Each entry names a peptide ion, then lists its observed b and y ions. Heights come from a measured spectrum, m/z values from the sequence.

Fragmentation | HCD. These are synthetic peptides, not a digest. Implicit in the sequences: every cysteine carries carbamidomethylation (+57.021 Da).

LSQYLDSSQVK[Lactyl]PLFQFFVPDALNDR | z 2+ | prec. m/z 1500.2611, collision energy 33
175.12 526 y1
329.18 230 b3
588.31 798 y5
800.39 999 y7
1046.53 168 y9
1193.59 110 y10
1321.65 117 y11
1321.66 117 b11
1678.86 432 y14
1678.87 432 b14

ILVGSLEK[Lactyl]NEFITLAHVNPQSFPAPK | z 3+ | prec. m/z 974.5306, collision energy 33
147.11 156 y1
227.18 999 b2
244.17 680 y2
315.20 49 y3
326.24 47 b3
383.27 64 b4
412.26 517 y4
470.30 50 b5
559.32 122 y5
611.32 54 y11^2
646.36 83 y6
753.91 89 y14^2
810.45 73 y15^2
871.47 404 y8
883.98 58 y16^2
948.50 128 y17^2
985.51 386 y9
1005.53 122 y18^2
1084.58 238 y10
1105.58 146 y19^2
1170.11 102 y20^2
1221.64 447 y11
1226.65 71 y21^2
1292.67 312 y12
1298.67 89 y23^2
1339.71 91 b24^2
1405.76 134 y13
1506.81 236 y14
1619.89 125 y15
1766.96 52 y16
1896.00 42 y17

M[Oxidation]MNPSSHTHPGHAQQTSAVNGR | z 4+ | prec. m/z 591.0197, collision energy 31
175.12 127 y1
232.14 224 y2
279.08 556 b2
393.13 133 b3
444.19 390 b12^3
445.25 550 y4
516.29 567 y5
584.79 63 y11^2
595.62 322 y17^3
603.32 664 y6
656.98 999 y19^3
661.83 409 y13^2
695.00 202 y20^3
704.37 648 y7
730.36 328 y14^2
765.32 294 b14^2
829.35 157 b15^2
832.43 122 y8
849.41 243 y16^2
902.35 41 b8
960.49 65 y9
984.97 318 y19^2

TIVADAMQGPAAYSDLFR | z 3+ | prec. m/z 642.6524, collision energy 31
175.12 221 y1
215.14 999 b2
322.19 85 y2
385.24 85 b4
435.27 165 y3
520.26 141 y9^2
550.30 390 y4
571.31 154 b6
637.33 635 y5
800.39 913 y6
830.41 13 b8
856.41 45 y16^2
871.43 615 y7
887.43 72 b9
1039.52 348 y9
1096.54 251 y10
1126.56 12 b12

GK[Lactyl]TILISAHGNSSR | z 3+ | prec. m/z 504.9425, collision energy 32
175.12 425 y1
232.12 7 y4^2
258.14 583 b2
262.15 107 y2
329.16 370 y6^2
349.18 52 y3
359.19 247 b3
364.68 74 y7^2
408.19 386 y8^2
464.73 411 y9^2
520.25 412 y5
521.28 999 y10^2
577.82 136 y11^2
582.82 31 b11^2
626.34 28 b12^2
628.34 467 y12^2
657.31 401 y6
728.34 27 y7
815.38 720 y8
928.46 408 y9
1041.54 294 y10

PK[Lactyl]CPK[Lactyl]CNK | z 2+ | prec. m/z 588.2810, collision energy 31
147.11 158 y1
261.16 199 y2
298.18 999 b2
515.23 899 b7^2
755.38 1 b5
1029.45 54 b7